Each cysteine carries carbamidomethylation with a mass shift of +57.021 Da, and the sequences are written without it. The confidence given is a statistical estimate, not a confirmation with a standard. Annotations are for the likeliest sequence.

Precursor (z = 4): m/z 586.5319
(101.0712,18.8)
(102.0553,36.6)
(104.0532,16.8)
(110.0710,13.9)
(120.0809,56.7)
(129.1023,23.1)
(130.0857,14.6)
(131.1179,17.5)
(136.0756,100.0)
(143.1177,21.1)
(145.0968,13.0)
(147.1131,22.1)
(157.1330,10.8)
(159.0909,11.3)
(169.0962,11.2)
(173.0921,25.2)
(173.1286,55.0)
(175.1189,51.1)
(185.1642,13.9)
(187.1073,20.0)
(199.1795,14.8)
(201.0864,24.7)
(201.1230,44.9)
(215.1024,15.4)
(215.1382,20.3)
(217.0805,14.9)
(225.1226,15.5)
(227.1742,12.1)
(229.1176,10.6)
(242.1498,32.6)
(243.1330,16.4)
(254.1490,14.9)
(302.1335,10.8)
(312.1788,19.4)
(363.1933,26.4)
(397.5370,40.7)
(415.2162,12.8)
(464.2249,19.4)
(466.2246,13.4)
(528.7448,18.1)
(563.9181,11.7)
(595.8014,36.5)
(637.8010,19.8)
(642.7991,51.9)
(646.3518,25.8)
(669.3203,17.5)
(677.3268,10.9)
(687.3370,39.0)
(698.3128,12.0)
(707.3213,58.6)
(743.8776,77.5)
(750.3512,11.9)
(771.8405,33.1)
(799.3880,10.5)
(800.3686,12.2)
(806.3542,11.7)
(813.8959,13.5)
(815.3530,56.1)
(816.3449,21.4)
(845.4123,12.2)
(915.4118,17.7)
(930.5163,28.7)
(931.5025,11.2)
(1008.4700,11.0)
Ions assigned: y1 175.1189 | y2 312.1788 | y5++ 363.1933 | y7++ 464.2249 | y8++ 528.7448 | y10++ 642.7991 | y11++ 707.3213 | y12++ 771.8405 | y13++ 815.3530 | y15++ 915.4118 | b2 215.1024 | b3 302.1335 | b4 415.2162 | y11-H2O++ 698.3128 | y13-H2O++ 806.3542 | a2 187.1073 | immonium Q 101.0712 | immonium E 102.0553 | immonium H 110.0710
Suggested sequence: VDSLVSLSEEDLESDQREHR
Probability: 99%
Elemental formula: C95H155N29O40; Cleavages seen: 13 of 19; Taxon: Homo sapiens; Precursor neutral mass: 2342.098 Da; Residues whose order the peaks leave open: V1-D2, S6-L7, D11-L12, S14-D15, Q16-E18

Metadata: The sample originates from Homo sapiens. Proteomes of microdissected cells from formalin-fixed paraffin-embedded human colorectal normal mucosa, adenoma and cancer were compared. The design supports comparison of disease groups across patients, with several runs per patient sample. Sample conditions: material: colorectal tissue, microdissected cells (FFPE); clinical group: adenoma. The protease here was trypsin. Fragmentation was done with HCD.